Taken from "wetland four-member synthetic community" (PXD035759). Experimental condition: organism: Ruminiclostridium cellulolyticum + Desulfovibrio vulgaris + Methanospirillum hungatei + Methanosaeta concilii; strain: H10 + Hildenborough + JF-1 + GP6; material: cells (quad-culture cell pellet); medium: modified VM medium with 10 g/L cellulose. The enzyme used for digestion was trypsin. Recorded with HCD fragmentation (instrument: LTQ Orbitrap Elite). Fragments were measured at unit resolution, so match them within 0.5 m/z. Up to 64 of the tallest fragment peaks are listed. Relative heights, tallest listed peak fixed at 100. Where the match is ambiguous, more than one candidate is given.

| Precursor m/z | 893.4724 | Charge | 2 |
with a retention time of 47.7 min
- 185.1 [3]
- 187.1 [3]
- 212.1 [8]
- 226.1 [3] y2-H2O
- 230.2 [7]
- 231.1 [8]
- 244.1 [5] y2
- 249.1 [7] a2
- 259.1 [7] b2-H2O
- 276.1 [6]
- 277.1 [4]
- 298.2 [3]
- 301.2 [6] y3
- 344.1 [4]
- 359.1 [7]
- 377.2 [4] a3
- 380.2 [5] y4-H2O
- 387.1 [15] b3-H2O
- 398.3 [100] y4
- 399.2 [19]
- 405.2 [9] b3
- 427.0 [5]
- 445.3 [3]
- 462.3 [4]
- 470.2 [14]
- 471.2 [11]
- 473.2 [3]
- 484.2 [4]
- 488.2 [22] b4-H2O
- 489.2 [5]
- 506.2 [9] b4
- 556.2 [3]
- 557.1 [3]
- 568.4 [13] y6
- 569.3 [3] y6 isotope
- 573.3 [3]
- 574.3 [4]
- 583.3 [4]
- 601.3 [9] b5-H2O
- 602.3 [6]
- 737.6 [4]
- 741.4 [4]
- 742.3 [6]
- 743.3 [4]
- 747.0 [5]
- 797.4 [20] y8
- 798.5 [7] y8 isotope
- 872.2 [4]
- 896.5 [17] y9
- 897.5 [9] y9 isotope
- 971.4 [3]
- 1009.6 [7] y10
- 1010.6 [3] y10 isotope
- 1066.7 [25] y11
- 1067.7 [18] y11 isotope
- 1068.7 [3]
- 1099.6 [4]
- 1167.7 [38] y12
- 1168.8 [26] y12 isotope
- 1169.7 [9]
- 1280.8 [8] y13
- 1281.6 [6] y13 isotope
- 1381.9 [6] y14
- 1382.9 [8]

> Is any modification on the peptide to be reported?
No modification to report.

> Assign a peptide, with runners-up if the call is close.
EFQTITGLVNDGIPGPK - 0.99

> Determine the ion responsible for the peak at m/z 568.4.
For m/z 568.4, the assignment is y6: the last 6 residues (GIPGPK), charge 1+.

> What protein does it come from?
Peptidase M15B and M15C DD-carboxypeptidase VanY/endolysin (Ccel_1487, B8I214, Ruminiclostridium cellulolyticum), residues 155 to 171.